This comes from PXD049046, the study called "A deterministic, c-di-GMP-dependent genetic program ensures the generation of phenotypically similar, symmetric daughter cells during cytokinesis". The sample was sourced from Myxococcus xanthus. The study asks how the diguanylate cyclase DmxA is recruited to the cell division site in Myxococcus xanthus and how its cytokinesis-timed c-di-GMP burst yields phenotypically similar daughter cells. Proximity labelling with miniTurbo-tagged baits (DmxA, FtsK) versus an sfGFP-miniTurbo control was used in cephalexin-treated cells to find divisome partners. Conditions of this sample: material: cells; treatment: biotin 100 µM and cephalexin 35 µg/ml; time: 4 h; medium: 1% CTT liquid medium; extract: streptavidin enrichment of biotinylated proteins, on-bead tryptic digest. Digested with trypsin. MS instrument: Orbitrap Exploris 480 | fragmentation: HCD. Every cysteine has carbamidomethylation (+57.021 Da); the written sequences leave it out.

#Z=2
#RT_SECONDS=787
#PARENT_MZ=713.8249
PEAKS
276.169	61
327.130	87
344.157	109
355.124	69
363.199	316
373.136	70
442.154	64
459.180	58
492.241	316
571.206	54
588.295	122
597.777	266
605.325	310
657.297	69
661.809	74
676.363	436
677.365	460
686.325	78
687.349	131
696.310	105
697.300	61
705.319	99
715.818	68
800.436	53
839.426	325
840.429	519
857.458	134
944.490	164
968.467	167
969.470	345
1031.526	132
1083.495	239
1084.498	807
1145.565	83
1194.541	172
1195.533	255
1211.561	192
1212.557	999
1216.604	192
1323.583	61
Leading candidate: SQQDEYALESTR, 99%
Theoretical neutral mass: 1425.6372 Da | Precursor mass error: -1.4 ppm | Cleavages seen: 9 of 11 | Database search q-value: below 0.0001 | Observed mass: 1425.635 Da
Fragment annotation: y2 at 276.169; b3-17 at 327.130; b3 at 344.157; internal QDE-18 at 355.124; y3 at 363.199; internal QDE at 373.136; b4-17 at 442.154; b4 at 459.180; y4 at 492.241; b5-17 at 571.206; y5-17 at 588.295; y5 at 605.325; y6 at 676.363; prec-17^2+ at 705.319; y7 at 839.426; y8 at 968.467; y9 at 1083.495; y10 at 1211.561